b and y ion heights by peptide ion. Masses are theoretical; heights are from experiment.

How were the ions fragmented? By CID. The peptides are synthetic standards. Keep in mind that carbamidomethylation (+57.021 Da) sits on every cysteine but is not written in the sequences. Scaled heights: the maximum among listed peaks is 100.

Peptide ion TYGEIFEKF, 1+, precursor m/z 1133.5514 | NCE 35
Mz:840.377, abundance:100, assignment:b7 | Mz:968.472, abundance:100, assignment:b8 |
Mz:869.440, abundance:74, assignment:y7 | Mz:683.376, abundance:66, assignment:y5 |
Mz:570.292, abundance:56, assignment:y4 | Mz:812.419, abundance:42, assignment:y6 |
Mz:711.335, abundance:40, assignment:b6 | Mz:564.266, abundance:19, assignment:b5 |
Mz:451.182, abundance:16, assignment:b4 | Mz:423.224, abundance:8, assignment:y3 |
Mz:1032.504, abundance:6, assignment:y8

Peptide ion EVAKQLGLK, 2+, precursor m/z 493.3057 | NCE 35
Mz:757.493, abundance:100, assignment:y7 | Mz:379.250, abundance:91, assignment:y7^2+ |
Mz:558.361, abundance:50, assignment:y5 | Mz:428.784, abundance:43, assignment:y8^2+ |
Mz:686.456, abundance:30, assignment:y6 | Mz:317.218, abundance:29, assignment:y3 |
Mz:430.302, abundance:24, assignment:y4 | Mz:839.499, abundance:24, assignment:b8 |
Mz:229.118, abundance:15, assignment:b2 | Mz:147.113, abundance:12, assignment:y1 |
Mz:343.732, abundance:12, assignment:y6^2+ | Mz:260.197, abundance:7, assignment:y2 |
Mz:669.393, abundance:7, assignment:b6 | Mz:726.414, abundance:5, assignment:b7 |
Mz:300.155, abundance:4, assignment:b3 | Mz:335.200, abundance:4, assignment:b6^2+ |
Mz:420.253, abundance:4, assignment:b8^2+ | Mz:556.309, abundance:3, assignment:b5 |
Mz:428.250, abundance:2, assignment:b4

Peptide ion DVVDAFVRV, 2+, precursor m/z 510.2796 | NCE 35
Mz:451.740, abundance:100, assignment:b8^2+ | Mz:706.388, abundance:54, assignment:y6 |
Mz:805.457, abundance:40, assignment:y7 | Mz:520.324, abundance:24, assignment:y4 |
Mz:215.103, abundance:22, assignment:b2 | Mz:902.473, abundance:17, assignment:b8 |
Mz:500.235, abundance:14, assignment:b5 | Mz:274.187, abundance:12, assignment:y2 |
Mz:746.372, abundance:12, assignment:b7 | Mz:314.171, abundance:11, assignment:b3 |
Mz:373.256, abundance:11, assignment:y3 | Mz:403.232, abundance:11, assignment:y7^2+ |
Mz:591.361, abundance:11, assignment:y5 | Mz:647.304, abundance:10, assignment:b6 |
Mz:429.198, abundance:6, assignment:b4 | Mz:260.666, abundance:2, assignment:y4^2+

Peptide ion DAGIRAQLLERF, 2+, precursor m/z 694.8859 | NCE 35
Mz:637.372, abundance:100, assignment:y11^2+ | Mz:564.314, abundance:22, assignment:y4 |
Mz:612.346, abundance:14, assignment:b11^2+ | Mz:677.398, abundance:11, assignment:y5 |
Mz:1067.584, abundance:11, assignment:b10 | Mz:876.494, abundance:8, assignment:y7 |
Mz:938.542, abundance:6, assignment:b9 | Mz:322.187, abundance:5, assignment:y2 |
Mz:825.458, abundance:4, assignment:b8 | Mz:513.278, abundance:3, assignment:b5 |
Mz:805.457, abundance:3, assignment:y6 | Mz:451.230, abundance:2, assignment:y3 |
Mz:601.854, abundance:2, assignment:y10^2+ | Mz:712.374, abundance:2, assignment:b7 |
Mz:573.343, abundance:1, assignment:y9^2+ | Mz:584.315, abundance:1, assignment:b6

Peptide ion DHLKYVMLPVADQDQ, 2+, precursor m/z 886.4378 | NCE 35
Mz:772.347, abundance:100, assignment:y7 | Mz:1000.528, abundance:93, assignment:b8 |
Mz:813.403, abundance:31, assignment:b14^2+ | Mz:756.404, abundance:20, assignment:b6 |
Mz:1196.650, abundance:14, assignment:b10 | Mz:1016.472, abundance:9, assignment:y9 |
Mz:576.226, abundance:8, assignment:y5 | Mz:755.890, abundance:7, assignment:b13^2+ |
Mz:1267.687, abundance:7, assignment:b11 | Mz:1382.714, abundance:7, assignment:b12 |
Mz:366.177, abundance:4, assignment:b3 | Mz:505.189, abundance:4, assignment:y4 |
Mz:691.860, abundance:4, assignment:b12^2+ | Mz:390.162, abundance:3, assignment:y3 |
Mz:494.272, abundance:3, assignment:b4 | Mz:828.924, abundance:3, assignment:y14^2+ |
Mz:1278.604, abundance:3, assignment:y11 | Mz:657.336, abundance:2, assignment:b5 |
Mz:675.294, abundance:2, assignment:y6 | Mz:760.395, abundance:2, assignment:y13^2+ |
Mz:1097.581, abundance:2, assignment:b9 | Mz:1115.540, abundance:2, assignment:y10 |
Mz:1406.698, abundance:2, assignment:y12 | Mz:1519.782, abundance:2, assignment:y13 |
Mz:634.347, abundance:1, assignment:b11^2+

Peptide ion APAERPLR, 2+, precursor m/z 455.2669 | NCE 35
Mz:419.748, abundance:100, assignment:y7^2+ | Mz:385.256, abundance:90, assignment:y3 |
Mz:735.415, abundance:73, assignment:b7 | Mz:271.182, abundance:65, assignment:y4^2+ |
Mz:175.119, abundance:55, assignment:y1 | Mz:371.222, abundance:47, assignment:y6^2+ |
Mz:541.357, abundance:40, assignment:y4 | Mz:369.177, abundance:39, assignment:b4 |
Mz:525.278, abundance:37, assignment:b5 | Mz:169.097, abundance:26, assignment:b2 |
Mz:240.134, abundance:18, assignment:b3 | Mz:368.211, abundance:13, assignment:b7^2+ |
Mz:670.399, abundance:11, assignment:y5 | Mz:741.437, abundance:11, assignment:y6 |
Mz:335.703, abundance:10, assignment:y5^2+ | Mz:622.331, abundance:3, assignment:b6 |
Mz:311.669, abundance:2, assignment:b6^2+

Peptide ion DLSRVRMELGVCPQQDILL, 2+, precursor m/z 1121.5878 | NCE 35
Mz:942.956, abundance:100, assignment:b16^2+ | Mz:1064.074, abundance:72, assignment:y18^2+ |
Mz:885.443, abundance:28, assignment:b15^2+ | Mz:1056.040, abundance:16, assignment:b18^2+ |
Mz:1007.532, abundance:8, assignment:y17^2+ | Mz:999.498, abundance:7, assignment:b17^2+ |
Mz:826.467, abundance:4, assignment:y7 | Mz:987.504, abundance:4, assignment:b8 |
Mz:628.843, abundance:3, assignment:b11^2+ | Mz:1256.678, abundance:3, assignment:b11 |
Mz:727.421, abundance:2, assignment:b6 | Mz:821.414, abundance:2, assignment:b14^2+ |
Mz:836.431, abundance:2, assignment:y14^2+ | Mz:858.461, abundance:2, assignment:b7 |
Mz:964.016, abundance:2, assignment:y16^2+ | Mz:986.498, abundance:2, assignment:y8 |
Mz:1085.566, abundance:2, assignment:y9 | Mz:1100.588, abundance:2, assignment:b9 |
Mz:1255.672, abundance:2, assignment:y11 | Mz:1770.924, abundance:2, assignment:y15 |
Mz:472.251, abundance:1, assignment:b4

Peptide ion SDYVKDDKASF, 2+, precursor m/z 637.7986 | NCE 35
Mz:536.769, abundance:100, assignment:y9^2+ | Mz:810.399, abundance:24, assignment:y7 |
Mz:366.130, abundance:17, assignment:b3 | Mz:682.304, abundance:12, assignment:y6 |
Mz:555.259, abundance:11, assignment:b10^2+ | Mz:909.468, abundance:8, assignment:y8 |
Mz:253.118, abundance:7, assignment:y2 | Mz:567.277, abundance:7, assignment:y5 |
Mz:1022.479, abundance:7, assignment:b9 | Mz:708.320, abundance:6, assignment:b6 |
Mz:951.442, abundance:6, assignment:b8 | Mz:465.198, abundance:5, assignment:b4 |
Mz:823.347, abundance:5, assignment:b7 | Mz:511.743, abundance:4, assignment:b9^2+ |
Mz:594.283, abundance:4, assignment:y10^2+ | Mz:203.066, abundance:3, assignment:b2 |
Mz:405.703, abundance:3, assignment:y7^2+ | Mz:452.250, abundance:3, assignment:y4 |
Mz:455.237, abundance:3, assignment:y8^2+ | Mz:412.177, abundance:2, assignment:b7^2+ |
Mz:1072.531, abundance:2, assignment:y9 | Mz:593.293, abundance:1, assignment:b5

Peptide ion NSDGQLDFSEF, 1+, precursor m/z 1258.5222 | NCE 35
Mz:1093.443, abundance:100, assignment:b10 | Mz:877.369, abundance:49, assignment:b8 |
Mz:964.401, abundance:34, assignment:b9 | Mz:730.300, abundance:32, assignment:b7 |
Mz:1057.447, abundance:29, assignment:y9 | Mz:615.273, abundance:19, assignment:b6 |
Mz:757.340, abundance:17, assignment:y6 | Mz:942.420, abundance:14, assignment:y8 |
Mz:1144.479, abundance:12, assignment:y10 | Mz:529.229, abundance:9, assignment:y4 |
Mz:502.189, abundance:6, assignment:b5 | Mz:885.399, abundance:5, assignment:y7 |
Mz:644.256, abundance:3, assignment:y5

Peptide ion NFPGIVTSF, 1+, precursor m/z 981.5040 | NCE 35
Mz:720.393, abundance:100, assignment:y7 | Mz:628.345, abundance:14, assignment:b6 |
Mz:816.425, abundance:11, assignment:b8 | Mz:729.393, abundance:8, assignment:b7 |
Mz:529.277, abundance:6, assignment:b5 | Mz:867.461, abundance:4, assignment:y8 |
Mz:453.234, abundance:1, assignment:y4 | Mz:566.318, abundance:1, assignment:y5